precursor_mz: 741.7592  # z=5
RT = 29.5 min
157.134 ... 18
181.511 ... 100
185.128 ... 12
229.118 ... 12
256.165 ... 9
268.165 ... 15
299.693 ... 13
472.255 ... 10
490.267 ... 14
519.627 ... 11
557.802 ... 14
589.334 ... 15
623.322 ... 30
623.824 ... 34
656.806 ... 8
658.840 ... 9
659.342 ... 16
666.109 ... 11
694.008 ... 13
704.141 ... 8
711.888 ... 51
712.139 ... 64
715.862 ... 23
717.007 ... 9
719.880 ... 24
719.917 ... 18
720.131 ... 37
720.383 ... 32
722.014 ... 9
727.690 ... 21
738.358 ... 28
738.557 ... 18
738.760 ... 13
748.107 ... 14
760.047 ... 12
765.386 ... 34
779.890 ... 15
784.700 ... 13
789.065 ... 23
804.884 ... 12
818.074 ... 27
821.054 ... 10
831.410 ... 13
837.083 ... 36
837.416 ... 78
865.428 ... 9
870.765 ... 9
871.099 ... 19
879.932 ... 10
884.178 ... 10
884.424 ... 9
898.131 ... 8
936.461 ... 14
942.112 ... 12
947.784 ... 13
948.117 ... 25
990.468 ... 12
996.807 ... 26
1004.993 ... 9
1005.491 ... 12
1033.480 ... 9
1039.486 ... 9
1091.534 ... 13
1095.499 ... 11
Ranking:
1) ATLGFVEFDDTGSAITAHNAQQNAMLNSSDRGPIR [near certain]
Mods: none | Molecular formula: C156H246N48O55S | Share of listed intensity explained: 45% | Backbone bonds with an ion: 17 of 34 | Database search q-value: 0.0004 | Source protein: RRM domain-containing protein (CHLRE_08g364700v5, A0A2K3DGR7) | Residues: 257-291 | Taxon: Chlamydomonas reinhardtii | Neutral mass: 3703.760 Da | Order not fixed by the main ion series: A1-F5, E7-D10, N19-Q21, L26-D30, R31-R35
Assigned peaks: y24³⁺ isotope = 837.416, y24³⁺ = 837.083, y11²⁺ isotope = 623.824, y21³⁺ = 765.386, y11²⁺ = 623.322, precursor-NH3⁵⁺ = 738.358, y23³⁺ = 818.074, y13²⁺ = 715.862, y22³⁺ = 789.065, y20³⁺ = 727.690, y25³⁺ isotope = 871.099, precursor-NH3⁵⁺ isotope = 738.557, b6 = 589.334, b3-H2O = 268.165, y14²⁺ = 779.890, b5 = 490.267, y17²⁺ = 936.461, y10²⁺ = 557.802, y5²⁺ = 299.693, y19³⁺ = 694.008, precursor-NH3⁵⁺ 2nd isotope = 738.760, y18²⁺ isotope = 1005.491, b10 = 1095.499, b5-H2O = 472.255, y18²⁺ = 1004.993, y25³⁺ = 870.765, y29³⁺ = 1039.486, y12²⁺ = 658.840

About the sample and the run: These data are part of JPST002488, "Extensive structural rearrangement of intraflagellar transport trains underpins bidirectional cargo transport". Taxonomy: Chlamydomonas reinhardtii. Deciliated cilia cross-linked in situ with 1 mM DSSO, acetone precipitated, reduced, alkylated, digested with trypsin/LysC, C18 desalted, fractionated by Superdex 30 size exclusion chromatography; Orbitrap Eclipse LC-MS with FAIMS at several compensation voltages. Recorded for this sample: strain: CC-4422 (dhc1b-3, mt+); genotype: dhc1b-3 temperature-sensitive dynein-2 heavy chain mutant; material: cilia; treatment: 34 °C for 10 hours, in situ DSSO cross-linking; medium: Tris-acetate-phosphate (TAP); extract: DSSO cross-linked peptides, size exclusion chromatography fraction; fraction: SEC A4. Proteins were proteolysed with trypsin. Note that the instrument was Orbitrap Eclipse.